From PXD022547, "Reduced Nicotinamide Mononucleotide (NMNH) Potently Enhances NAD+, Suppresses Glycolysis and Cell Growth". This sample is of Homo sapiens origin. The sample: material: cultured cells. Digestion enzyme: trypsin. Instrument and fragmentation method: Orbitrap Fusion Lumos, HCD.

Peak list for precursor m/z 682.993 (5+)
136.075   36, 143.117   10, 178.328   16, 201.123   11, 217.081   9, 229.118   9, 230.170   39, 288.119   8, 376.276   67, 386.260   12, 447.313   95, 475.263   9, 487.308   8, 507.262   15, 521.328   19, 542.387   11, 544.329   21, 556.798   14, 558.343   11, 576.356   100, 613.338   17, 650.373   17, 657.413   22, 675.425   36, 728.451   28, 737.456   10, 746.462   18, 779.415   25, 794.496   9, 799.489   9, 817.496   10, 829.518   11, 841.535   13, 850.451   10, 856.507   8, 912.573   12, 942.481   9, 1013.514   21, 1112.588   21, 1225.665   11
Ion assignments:
- 136.08: imm Y
- 201.12: IS internal
- 217.08: SE internal
- 229.12: DL internal
- 230.17: intact tag
- 288.12: SEA internal
- 376.28: y1
- 447.31: y2
- 487.31: K(tmt)E internal
- 507.26: b6²⁺
- 521.33: b2
- 542.39: AIK(tmt) internal
- 544.33: K(tmt)AD internal
- 556.80: b7²⁺
- 558.34: y3-H2O
- 576.36: y3
- 613.34: b8²⁺
- 650.37: b3
- 657.41: y4-H2O
- 675.43: y4
- 728.45: y5-H2O
- 737.46: y10²⁺
- 746.46: y5
- 779.42: b4
- 799.49: y6-H2O
- 817.50: y6
- 829.52: y12²⁺
- 912.57: y7-H2O
- 942.48: b5
- 1013.51: b6
- 1112.59: b7
- 1225.67: b8
Putative IDs:
1. YK(tmt)EEYAVLISEAQAIK(tmt)ADLAAVEAK(tmt), 99%
PTMs: a TMT 6/10/11-plex tag on K2, a TMT 6/10/11-plex tag on K16 and a TMT 6/10/11-plex tag on K25; Calculated monoisotopic mass: 3409.9317 Da; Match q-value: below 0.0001; Source protein: Cytoplasmic dynein 1 heavy chain 1 (DYNC1H1, Q14204); Position in protein: 3447-3471; Species: Homo sapiens; Observed mass: 3409.929 Da; Order taken from the database: Y1-K2, I9-Q13, A14-I15, K16-L19